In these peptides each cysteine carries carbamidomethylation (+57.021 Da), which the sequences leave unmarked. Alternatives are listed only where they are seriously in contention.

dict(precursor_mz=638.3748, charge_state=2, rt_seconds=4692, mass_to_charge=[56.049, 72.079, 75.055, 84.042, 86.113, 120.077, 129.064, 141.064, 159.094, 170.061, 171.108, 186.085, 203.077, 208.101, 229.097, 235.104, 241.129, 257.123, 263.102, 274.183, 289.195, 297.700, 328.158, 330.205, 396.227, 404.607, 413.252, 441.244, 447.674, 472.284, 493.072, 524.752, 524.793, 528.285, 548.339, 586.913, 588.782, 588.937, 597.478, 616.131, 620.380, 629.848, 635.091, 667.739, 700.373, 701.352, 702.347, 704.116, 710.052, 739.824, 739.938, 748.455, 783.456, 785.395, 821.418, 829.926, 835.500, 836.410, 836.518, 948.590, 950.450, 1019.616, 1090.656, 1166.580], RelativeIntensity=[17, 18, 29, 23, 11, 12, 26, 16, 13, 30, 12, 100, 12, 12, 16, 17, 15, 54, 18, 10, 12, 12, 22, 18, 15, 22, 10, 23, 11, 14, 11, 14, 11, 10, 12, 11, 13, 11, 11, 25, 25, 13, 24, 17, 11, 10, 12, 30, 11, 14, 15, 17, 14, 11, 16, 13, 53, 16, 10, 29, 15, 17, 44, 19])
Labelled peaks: 186.085 = b2; 257.123 = b3; 328.158 = b4; 441.244 = b5; 528.285 = b6; 835.500 = y7; 948.590 = y8; 1019.616 = y9; 1090.656 = y10
ID: GQAAISSIIFLR - 90%
Mods: none
Mass error: +0.3 ppm
Intensity explained: 29%
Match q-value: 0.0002
Source protein: Protein FATTY ACID EXPORT 3 (L484_012021, W9QS60)
Measured neutral mass: 1274.735 Da

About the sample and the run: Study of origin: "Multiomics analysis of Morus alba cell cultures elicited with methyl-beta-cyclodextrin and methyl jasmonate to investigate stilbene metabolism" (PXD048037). Source species: Morus alba. Conditions of this sample: material: suspension culture cells; extract: total protein, phenol extraction, tryptic digest; time: 24 h. Protein cleavage by trypsin. Fragmentation: CID; instrument: 6550 iFunnel Q-TOF LC/MS.